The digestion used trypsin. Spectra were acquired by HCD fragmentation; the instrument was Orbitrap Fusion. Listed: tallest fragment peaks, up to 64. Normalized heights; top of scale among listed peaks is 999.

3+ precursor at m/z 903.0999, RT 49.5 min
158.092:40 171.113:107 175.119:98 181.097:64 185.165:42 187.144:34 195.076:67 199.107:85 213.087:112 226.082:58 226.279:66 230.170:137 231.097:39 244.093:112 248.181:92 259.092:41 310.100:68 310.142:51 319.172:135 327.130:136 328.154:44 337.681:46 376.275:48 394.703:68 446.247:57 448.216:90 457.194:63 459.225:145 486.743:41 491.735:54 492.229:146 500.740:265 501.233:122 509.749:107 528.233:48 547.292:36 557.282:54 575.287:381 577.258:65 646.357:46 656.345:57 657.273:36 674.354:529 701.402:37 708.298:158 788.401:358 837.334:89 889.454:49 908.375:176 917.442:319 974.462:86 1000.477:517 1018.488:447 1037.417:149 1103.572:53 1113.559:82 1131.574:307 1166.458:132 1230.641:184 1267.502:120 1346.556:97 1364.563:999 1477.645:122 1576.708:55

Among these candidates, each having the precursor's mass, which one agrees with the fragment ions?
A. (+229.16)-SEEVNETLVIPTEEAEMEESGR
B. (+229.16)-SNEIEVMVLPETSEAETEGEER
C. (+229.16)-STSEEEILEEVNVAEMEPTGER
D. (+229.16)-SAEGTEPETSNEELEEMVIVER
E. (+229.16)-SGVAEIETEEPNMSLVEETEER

The answer is A. Series b and y, matched ions: 21 for A, 4 for B, 2 for C, 1 for D and 1 for E.

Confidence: 99%
Matched peaks: 158.092 [y1-NH3] | 171.113 [int. PT-CO] | 175.119 [y1] | 181.097 [int. PT-H2O] | 199.107 [int. PT] | 213.087 [int. ET-H2O] | 226.082 [int. NE-H2O] | 230.170 [cleaved tag] | 231.097 [int. ET] | 244.093 [int. NE] | 259.092 [int. EE] | 319.172 [y3] | 446.247 [b2] | 448.216 [y4] | 457.194 [int. PTEE] | 528.233 [int. PTEEA] | 547.292 [a3] | 557.282 [b3-H2O] | 575.287 [b3] | 577.258 [y5] | 646.357 [a4] | 656.345 [b4-H2O] | 657.273 [int. PTEEAE] | 674.354 [b4] | 708.298 [y6] | 788.401 [b5] | 837.334 [y7] | 908.375 [y8] | 917.442 [b6] | 1000.477 [b7-H2O] | 1018.488 [b7] | 1037.417 [y9] | 1103.572 [a8] | 1113.559 [b8-H2O] | 1131.574 [b8] | 1166.458 [y10] | 1230.641 [b9] | 1267.502 [y11] | 1346.556 [y12-H2O] | 1364.563 [y12] | 1477.645 [y13] | 1576.708 [y14]